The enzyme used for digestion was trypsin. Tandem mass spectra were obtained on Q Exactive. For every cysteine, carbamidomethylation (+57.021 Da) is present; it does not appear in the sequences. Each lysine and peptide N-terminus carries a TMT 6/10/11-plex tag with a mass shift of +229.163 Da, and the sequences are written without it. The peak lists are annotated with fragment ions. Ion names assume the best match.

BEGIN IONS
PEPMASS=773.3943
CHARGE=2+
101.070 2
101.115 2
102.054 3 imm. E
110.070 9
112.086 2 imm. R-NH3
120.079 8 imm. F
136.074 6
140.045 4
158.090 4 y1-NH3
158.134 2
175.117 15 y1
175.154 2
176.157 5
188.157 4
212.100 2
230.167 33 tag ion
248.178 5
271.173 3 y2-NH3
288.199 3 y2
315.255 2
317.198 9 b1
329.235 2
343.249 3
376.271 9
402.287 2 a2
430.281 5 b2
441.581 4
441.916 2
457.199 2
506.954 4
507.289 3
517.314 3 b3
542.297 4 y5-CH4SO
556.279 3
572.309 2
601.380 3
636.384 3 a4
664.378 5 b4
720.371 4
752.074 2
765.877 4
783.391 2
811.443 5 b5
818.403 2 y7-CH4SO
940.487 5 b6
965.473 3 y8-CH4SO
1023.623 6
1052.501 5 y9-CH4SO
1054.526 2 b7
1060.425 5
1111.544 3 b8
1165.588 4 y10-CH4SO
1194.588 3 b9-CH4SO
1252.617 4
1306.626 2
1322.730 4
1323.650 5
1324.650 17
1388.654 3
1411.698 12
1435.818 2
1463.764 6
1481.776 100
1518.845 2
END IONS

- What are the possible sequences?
  SLSFFENGM[+15.9949]LR (high)

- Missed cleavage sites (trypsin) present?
  No.

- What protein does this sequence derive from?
  Beta-sarcoglycan (NEMVEDRAFT_v1g242600, A7S3G6), residues 138 to 148.